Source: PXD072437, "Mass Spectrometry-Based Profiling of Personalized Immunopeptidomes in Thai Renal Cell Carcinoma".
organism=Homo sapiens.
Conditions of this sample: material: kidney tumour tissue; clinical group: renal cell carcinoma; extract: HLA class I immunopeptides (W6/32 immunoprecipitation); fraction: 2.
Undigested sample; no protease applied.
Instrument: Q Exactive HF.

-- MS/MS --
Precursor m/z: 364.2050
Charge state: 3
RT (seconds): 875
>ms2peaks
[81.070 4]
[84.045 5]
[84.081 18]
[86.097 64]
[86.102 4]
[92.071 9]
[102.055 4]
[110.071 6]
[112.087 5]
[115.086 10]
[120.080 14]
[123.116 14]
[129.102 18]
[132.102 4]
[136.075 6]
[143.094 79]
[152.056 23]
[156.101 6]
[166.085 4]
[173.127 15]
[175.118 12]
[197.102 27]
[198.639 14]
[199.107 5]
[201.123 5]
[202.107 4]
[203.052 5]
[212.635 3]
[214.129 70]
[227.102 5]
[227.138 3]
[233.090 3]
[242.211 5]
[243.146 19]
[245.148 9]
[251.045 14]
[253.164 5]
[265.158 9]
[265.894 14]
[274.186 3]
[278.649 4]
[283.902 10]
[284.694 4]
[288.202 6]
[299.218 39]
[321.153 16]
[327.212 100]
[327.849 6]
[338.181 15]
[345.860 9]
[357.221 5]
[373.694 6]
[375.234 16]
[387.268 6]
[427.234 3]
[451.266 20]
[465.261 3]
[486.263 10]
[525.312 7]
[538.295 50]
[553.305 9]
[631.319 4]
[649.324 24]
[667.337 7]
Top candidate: GRLPESLRY
How sure: very high, 99%
Formula: C48H79N15O14 | Theoretical neutral mass: 1089.5931 Da | Protein match: Tuberin (TSC2, P49815) | Observed mass: 1089.593 Da
Marked peaks: 84.045 [Imm-E-H2O]; 86.097 [Imm-L/I]; 102.055 [Imm-E]; 112.087 [Imm-R-NH3]; 136.075 [Imm-Y]; 173.127 [int SL-CO]; 197.102 [b2-NH3]; 199.107 [int PE-CO]; 201.123 [int SL]; 212.635 [b4++]; 214.129 [b2]; 227.102 [int PE]; 299.218 [a3]; 321.153 [y2-NH3]; 327.212 [b3]; 338.181 [y2]; 357.221 [int SLR]; 373.694 [y6-H2O++]; 451.266 [y3]; 486.263 [int ESLR]; 525.312 [a5]; 538.295 [y4]; 553.305 [b5]; 649.324 [y5-H2O]; 667.337 [y5]